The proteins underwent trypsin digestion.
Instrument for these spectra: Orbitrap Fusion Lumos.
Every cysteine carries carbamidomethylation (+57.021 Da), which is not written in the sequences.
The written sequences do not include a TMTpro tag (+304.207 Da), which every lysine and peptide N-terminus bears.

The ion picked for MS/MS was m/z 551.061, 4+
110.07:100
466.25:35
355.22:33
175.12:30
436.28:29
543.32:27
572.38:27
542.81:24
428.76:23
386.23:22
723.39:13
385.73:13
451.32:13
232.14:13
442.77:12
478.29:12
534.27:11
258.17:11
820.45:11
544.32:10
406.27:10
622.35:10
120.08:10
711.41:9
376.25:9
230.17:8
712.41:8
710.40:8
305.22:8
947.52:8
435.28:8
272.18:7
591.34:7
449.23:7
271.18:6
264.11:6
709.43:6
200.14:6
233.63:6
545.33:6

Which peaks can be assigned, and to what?
| m/z | ion |
|---|---|
| 175.12 | y1 +R |
| 466.25 | y4 +PGH |
| 233.63 | y4 2+ |
| 622.35 | y6 +GV |
| 723.39 | y7 +T |
| 820.45 | y8 +P |
| 376.25 | b1 +A |
| 572.38 | b3 +PV |
| 709.43 | b4 +H |
| 355.22 | b4 2+ |
| 428.76 | b5 2+ +F |
| 478.29 | b6 2+ +V |
| 542.81 | b7 2+ +E |
| 591.34 | b8 2+ +P |
| 449.23 | y4-NH3 |
| 110.07 | imm(H) |
| 120.08 | imm(F) |
| 305.22 | tag ion |
| 543.32 | b7 2+ isotope |

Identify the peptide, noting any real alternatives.
APVHFVEPLSPTGVPGHR, firm